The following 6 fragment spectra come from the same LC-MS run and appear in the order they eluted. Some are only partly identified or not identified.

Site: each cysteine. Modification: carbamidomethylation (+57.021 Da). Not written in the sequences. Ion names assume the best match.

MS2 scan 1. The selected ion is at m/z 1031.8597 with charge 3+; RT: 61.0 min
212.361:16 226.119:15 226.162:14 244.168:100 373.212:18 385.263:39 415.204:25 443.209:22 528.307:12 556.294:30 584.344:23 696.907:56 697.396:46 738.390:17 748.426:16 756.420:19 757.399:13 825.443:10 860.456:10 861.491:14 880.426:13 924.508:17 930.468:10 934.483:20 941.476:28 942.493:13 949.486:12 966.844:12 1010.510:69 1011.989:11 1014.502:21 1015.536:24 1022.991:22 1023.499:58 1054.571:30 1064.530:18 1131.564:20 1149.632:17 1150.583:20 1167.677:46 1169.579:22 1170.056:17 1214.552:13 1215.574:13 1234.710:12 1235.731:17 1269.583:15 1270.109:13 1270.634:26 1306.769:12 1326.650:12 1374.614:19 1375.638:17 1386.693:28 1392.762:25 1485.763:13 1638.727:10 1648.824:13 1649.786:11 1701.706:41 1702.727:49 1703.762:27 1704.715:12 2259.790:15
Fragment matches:
244.17  y2+ +PK
1167.68  y11+
584.34  y11++
1392.76  y13+ +PQ
696.91  y13++
860.46  y16++ +PDD
1169.58  y21++
443.21  b4+
556.29  b5+ +L
756.42  b7+ +SL
941.48  b9+ +GQ
1054.57  b10+ +I
1374.61  b12+ +CC
1701.71  b15+ +PDD
1011.99  y18-NH3++
738.39  b7-H2O+
Call: TFGHLSLGQICCPDDPQPAKDQLATVPK [fairly high, 90%]
Error: +16.6 ppm
Intensity explained: 34%

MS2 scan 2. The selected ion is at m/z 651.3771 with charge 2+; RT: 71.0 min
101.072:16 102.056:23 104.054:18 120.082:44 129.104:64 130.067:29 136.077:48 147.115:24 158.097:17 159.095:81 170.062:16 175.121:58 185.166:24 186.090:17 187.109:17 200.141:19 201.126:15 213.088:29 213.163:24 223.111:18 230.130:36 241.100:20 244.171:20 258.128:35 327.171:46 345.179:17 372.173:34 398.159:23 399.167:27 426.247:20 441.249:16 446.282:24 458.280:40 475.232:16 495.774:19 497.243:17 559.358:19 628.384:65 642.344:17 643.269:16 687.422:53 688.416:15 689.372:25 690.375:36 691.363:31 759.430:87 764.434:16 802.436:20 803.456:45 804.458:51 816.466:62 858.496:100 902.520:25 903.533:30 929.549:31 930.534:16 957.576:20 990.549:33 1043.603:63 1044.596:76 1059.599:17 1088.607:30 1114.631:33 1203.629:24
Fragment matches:
175.12  y1+ +R
458.28  y4+ +PSV
628.38  y6+ +GI
759.43  y7+ +M
858.50  y8+ +V
957.58  y9+ +V
1044.60  y10+ +S
345.18  b4+
158.10  y1-NH3+
441.25  y4-NH3+
327.17  b4-H2O+
426.25  b5-H2O+
104.05  imm. M
Call: TGVSVVMGIPSVR [high, 99%]
Error: +17.1 ppm
Intensity explained: 28%

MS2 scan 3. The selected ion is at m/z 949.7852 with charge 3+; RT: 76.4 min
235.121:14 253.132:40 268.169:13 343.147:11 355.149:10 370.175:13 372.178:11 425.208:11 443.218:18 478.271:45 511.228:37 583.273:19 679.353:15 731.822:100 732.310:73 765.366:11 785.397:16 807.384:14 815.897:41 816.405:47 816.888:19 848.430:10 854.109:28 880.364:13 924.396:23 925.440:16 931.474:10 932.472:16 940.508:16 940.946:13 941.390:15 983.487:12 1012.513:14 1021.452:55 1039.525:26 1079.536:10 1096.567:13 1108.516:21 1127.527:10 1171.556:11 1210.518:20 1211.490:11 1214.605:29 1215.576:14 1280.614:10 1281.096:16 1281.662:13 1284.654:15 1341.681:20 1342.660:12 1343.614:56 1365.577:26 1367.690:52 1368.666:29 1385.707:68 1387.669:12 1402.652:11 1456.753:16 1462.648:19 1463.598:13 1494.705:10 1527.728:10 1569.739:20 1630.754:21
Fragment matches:
253.13  y2+ +PH
583.27  y5+ +GLC
924.40  y8+ +PED
1021.45  y9+ +P
511.23  y9++
1365.58  y12+ +PCS
731.82  y13++ +P
983.49  b9+
1171.56  b11+ +ST
1284.65  b12+ +L
1385.71  b13+ +T
235.12  y2-H2O+
343.15  b3-H2O+
1367.69  b13-H2O+
355.15  internal PPC
Call: LSCLFAGPHSTLTPPCSPPEDGLCPH [fairly high, 90%]
Error: +18.0 ppm
Intensity explained: 34%

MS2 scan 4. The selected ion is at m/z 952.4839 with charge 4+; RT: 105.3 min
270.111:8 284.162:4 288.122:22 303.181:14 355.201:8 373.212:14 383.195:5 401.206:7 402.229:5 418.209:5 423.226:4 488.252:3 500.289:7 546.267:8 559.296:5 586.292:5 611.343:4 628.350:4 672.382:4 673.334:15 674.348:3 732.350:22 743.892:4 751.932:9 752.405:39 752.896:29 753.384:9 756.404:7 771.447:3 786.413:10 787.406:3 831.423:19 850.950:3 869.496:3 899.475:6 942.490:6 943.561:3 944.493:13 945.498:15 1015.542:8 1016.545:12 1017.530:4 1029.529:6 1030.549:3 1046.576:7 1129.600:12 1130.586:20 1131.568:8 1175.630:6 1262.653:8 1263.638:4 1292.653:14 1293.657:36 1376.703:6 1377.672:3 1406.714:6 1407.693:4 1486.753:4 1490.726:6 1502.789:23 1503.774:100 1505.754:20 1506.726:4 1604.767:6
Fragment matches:
500.29  y4+
628.35  y5+ +Q
756.40  y6+ +Q
869.50  y7+ +L
1029.53  y8+ +C
1486.75  y13+
Call: FESVSHLISYHMDNHLPIISAGSELCLQQPVER [low, 60%] or other [low, 40%]

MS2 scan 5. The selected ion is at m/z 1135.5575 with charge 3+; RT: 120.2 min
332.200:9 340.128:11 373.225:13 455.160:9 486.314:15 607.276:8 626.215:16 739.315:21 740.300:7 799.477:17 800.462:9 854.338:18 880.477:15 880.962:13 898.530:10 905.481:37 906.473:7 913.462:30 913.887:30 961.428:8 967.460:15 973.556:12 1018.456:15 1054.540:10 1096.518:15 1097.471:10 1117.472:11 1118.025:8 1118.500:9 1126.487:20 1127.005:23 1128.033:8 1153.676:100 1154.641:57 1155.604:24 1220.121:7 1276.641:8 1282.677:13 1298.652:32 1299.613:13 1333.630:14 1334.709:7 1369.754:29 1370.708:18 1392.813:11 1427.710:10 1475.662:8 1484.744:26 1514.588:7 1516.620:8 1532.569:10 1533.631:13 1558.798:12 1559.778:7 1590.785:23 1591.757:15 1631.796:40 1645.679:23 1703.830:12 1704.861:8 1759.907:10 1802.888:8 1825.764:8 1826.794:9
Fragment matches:
373.23  y3+ +PTR
486.31  y4+ +L
799.48  y7+ +ALE
898.53  y8+ +V
1153.68  y11+ +PSA
1282.68  y12+ +E
1369.75  y13+ +S
1484.74  y14+ +D
1631.80  y15+ +F
1759.91  y16+ +K
880.48  y16++
1590.79  y29++
340.13  b3+ +SHD
455.16  b4+ +D
626.22  b6+ +GN
739.32  b7+ +I
854.34  b8+ +D
1645.68  b15+
1018.46  b18++ +KFD
1126.49  b20++ +SE
1514.59  b14-H2O+
1117.47  b20-H2O++
Call: SHDDGNIDLESDSFLKFDSEPSAVALELPTR [high, 99%]
Error: +13.2 ppm
Intensity explained: 44%

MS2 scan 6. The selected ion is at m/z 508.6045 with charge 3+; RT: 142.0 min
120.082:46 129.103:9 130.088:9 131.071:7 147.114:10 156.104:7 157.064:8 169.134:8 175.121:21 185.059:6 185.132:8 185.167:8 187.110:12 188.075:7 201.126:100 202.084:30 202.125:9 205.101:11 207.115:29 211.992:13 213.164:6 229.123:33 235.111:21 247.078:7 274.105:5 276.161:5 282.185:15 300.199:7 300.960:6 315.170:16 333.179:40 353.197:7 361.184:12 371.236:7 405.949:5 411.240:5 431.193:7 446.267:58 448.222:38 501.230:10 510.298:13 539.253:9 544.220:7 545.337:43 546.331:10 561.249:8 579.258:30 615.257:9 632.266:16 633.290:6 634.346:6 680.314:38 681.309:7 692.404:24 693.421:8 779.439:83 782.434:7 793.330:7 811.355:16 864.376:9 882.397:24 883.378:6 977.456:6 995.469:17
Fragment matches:
147.11  y1+ +K
276.16  y2+ +E
333.18  y3+ +G
446.27  y4+ +L
545.34  y5+ +V
692.40  y6+ +F
779.44  y7+ +S
202.08  b2+ +SN
315.17  b3+ +L
129.10  y1-H2O+
130.09  y1-NH3+
185.06  b2-NH3+
544.22  b5-NH3+
615.26  b6-NH3+
120.08  imm. F
Call: SNLMDAISFVLGEK [high, 99%]
Error: +14.1 ppm
Intensity explained: 37%

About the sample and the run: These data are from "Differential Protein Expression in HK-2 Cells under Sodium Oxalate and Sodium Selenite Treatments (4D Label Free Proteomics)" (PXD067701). The origin of the sample is Homo sapiens. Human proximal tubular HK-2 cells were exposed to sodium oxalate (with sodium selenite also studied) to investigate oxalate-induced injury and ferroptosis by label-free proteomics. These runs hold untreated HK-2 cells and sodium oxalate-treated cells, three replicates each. Conditions of this sample: strain: HK-2; material: cells. Protein digestion was performed with trypsin. Setup: Q Exactive, HCD.